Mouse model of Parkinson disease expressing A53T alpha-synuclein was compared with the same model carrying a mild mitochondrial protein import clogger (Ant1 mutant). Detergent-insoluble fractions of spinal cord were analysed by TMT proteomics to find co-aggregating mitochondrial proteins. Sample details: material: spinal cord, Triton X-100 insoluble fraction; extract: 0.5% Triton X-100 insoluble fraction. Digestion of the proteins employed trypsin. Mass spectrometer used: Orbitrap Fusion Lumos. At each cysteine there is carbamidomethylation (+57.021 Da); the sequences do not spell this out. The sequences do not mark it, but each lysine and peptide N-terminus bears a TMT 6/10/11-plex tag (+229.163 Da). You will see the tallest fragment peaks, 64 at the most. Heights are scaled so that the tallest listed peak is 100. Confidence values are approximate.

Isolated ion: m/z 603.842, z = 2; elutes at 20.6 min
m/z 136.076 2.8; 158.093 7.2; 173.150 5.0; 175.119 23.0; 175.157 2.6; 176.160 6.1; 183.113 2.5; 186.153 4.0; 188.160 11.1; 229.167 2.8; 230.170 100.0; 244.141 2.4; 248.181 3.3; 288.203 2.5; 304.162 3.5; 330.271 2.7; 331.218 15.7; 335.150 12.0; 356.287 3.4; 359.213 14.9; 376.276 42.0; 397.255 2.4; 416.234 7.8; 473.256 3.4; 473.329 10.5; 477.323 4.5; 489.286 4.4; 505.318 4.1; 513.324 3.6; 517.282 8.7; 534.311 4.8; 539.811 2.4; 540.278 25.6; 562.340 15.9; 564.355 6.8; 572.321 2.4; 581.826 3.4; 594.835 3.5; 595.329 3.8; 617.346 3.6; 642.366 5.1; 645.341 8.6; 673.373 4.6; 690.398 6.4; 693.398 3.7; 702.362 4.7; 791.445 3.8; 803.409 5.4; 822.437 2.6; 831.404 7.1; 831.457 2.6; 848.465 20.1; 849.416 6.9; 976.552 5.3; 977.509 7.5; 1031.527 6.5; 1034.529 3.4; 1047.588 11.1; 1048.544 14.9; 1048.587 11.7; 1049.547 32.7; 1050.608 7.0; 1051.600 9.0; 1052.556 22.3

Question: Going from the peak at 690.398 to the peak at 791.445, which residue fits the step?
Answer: The interval measures 101.047 and matches threonine (T), residue mass 101.048.

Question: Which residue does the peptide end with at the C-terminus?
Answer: K = lysine.

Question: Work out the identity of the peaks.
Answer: y1 (376.276), y2 (505.318), y3 (562.340), y4 (690.398), y5 (791.445), y6 (848.465), b1 (359.213), b2 (416.234), b3 (517.282), b4 (645.341), b5 (702.362), b6 (831.404), y4-NH3 (673.373), a1 (331.218), a3 (489.286), a4 (617.346), a6 (803.409), precursor-H2O^2 (594.835), precursor-NH3^2 (595.329), tag ion (230.170)

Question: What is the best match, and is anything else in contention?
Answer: EGTQGEK
How sure: 0.99

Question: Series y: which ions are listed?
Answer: y1, y2, y3, y4, y5 and y6.

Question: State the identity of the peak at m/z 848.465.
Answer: m/z 848.465 is labelled y6, which refers to the last 6 residues (GTQGEK), charge 1+.

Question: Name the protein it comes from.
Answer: Large neutral amino acids transporter small subunit 4 (Slc43a2, Q8CGA3), residues 403 to 409.